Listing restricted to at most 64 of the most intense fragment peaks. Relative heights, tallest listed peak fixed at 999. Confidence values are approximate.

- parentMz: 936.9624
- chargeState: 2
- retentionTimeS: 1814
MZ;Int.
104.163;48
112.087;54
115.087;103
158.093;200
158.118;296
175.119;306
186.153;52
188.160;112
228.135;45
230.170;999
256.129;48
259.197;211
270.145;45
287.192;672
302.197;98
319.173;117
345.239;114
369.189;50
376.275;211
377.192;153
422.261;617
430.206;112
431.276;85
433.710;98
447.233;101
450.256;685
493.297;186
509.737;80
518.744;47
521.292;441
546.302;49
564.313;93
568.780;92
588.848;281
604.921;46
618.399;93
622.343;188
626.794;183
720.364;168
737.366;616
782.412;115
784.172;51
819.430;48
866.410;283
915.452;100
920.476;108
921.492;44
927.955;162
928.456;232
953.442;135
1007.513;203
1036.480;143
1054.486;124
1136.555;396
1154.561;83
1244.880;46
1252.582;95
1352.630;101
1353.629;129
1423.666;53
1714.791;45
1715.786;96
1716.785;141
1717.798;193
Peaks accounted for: 112.087 Imm-R-NH3; 158.093 y1-NH3; 175.119 y1; 228.135 VQ internal; 230.170 cleaved tag; 259.197 a1; 287.192 b1; 319.173 y3; 422.261 a2; 430.206 y4-NH3; 447.233 y4; 450.256 b2; 493.297 a3; 521.292 b3; 546.302 y5; 568.780 y11²⁺; 622.343 b4; 720.364 y7; 737.366 b5; 819.430 y8; 866.410 b6; 920.476 y9; 927.955 precursor-H2O²⁺; 928.456 precursor-NH3²⁺; 953.442 b7; 1007.513 y10; 1036.480 b8-H2O; 1054.486 b8; 1136.555 y11; 1352.630 y13; 1353.629 y13 iso1; 1423.666 y14
Candidate peptides: {"[TMT6plex]-GYATDESTVSSVQGSR": 0.99}
Theoretical neutral mass: 1871.9064 Da; Mass error: +2.1 ppm; Cleavages seen: 13 of 15; Observed mass: 1871.910 Da; Stretches of unproven order: G14-S15

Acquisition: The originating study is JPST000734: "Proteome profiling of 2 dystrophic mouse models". Sample organism: Mus musculus. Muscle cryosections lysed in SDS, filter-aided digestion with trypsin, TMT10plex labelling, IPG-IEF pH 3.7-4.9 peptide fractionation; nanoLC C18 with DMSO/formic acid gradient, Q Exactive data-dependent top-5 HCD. Experimental condition: strain: C57BL/6 background; material: tibialis anterior muscle; health: mixed: healthy and Duchenne muscular dystrophy models; time: 16 weeks of age; multiplexed genotypes: wild type, mdx, mdx52 (3 mice each); fraction: IEF fraction 35. The digest was prepared with trypsin. The mass spectrometer used was Q Exactive, with HCD as the fragmentation method.